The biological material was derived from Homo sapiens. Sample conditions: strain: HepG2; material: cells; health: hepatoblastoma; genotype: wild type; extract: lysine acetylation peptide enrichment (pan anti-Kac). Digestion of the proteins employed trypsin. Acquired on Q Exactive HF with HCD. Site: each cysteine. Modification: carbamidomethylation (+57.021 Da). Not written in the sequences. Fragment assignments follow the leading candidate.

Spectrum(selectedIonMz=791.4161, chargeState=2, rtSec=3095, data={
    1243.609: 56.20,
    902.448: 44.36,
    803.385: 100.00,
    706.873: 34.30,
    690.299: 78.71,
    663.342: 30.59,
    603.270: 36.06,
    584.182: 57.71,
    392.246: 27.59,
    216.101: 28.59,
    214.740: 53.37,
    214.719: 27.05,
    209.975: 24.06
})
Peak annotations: 603.270 (y5), 690.299 (y6 +S), 803.385 (y7 +I), 902.448 (y8 +V), 1243.609 (y11 +GNK[+42.0106]), 663.342 (b7-NH3)
Sequence: LGPAGNK[+42.0106]VISPSEDR
Match probability: 0.90
Also possible: -
Modifications: acetylation on K7
Bonds covered: 5 of 14
Source protein: Protein kinase C alpha type (PRKCA, P17252)
Residues: 310-324
Observed mass: 1580.818 Da